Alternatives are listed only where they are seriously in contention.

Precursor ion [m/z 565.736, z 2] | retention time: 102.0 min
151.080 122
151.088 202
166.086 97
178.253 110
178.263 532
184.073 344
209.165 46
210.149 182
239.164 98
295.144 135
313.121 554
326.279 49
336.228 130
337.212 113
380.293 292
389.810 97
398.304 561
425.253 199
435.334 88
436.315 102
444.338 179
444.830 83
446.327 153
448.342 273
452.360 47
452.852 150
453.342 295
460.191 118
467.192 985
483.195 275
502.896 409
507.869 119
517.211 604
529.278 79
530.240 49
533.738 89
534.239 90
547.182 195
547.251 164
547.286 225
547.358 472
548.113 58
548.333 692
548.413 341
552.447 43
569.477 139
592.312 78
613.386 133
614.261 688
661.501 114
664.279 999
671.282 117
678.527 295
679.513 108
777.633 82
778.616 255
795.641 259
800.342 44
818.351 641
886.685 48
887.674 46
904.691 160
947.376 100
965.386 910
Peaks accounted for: 166.086 [y1 +F], 313.121 [y2 +M(ox)], 460.191 [y3 +F], 517.211 [y4 +G], 664.279 [y5 +F], 295.144 [b2 +FF], 467.192 [b4 +GD], 614.261 [b5 +F], 671.282 [b6 +G], 818.351 [b7 +F], 965.386 [b8 +M(ox)], 800.342 [b7-H2O], 947.376 [b8-H2O], 533.738 [parent-CH4SO++], 534.239 [parent-CH4SO++ iso1]
Rank 1: FFGDFGFM(ox)F (0.99)
Formula: C58H67N9O13S
Calculated monoisotopic mass: 1129.4579 Da
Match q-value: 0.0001
Protein: DnaJ homolog subfamily B member 11 (DNAJB11, Q9UBS4)
Location: 109-117
Protein's organism: Homo sapiens
Order taken from the database: G3-D4

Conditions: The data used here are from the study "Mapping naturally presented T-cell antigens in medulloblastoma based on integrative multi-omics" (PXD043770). Organism: Homo sapiens. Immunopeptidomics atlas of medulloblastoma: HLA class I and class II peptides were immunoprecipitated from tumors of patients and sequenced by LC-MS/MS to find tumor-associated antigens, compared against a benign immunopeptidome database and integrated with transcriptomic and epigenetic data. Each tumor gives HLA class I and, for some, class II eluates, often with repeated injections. Conditions of this sample: material: brain tumor tissue; clinical group: medulloblastoma; extract: HLA class I immunoprecipitation (W6/32). Data were acquired on peptides that had not been treated with a protease. Instrument: Orbitrap Fusion Lumos (fragmentation by CID).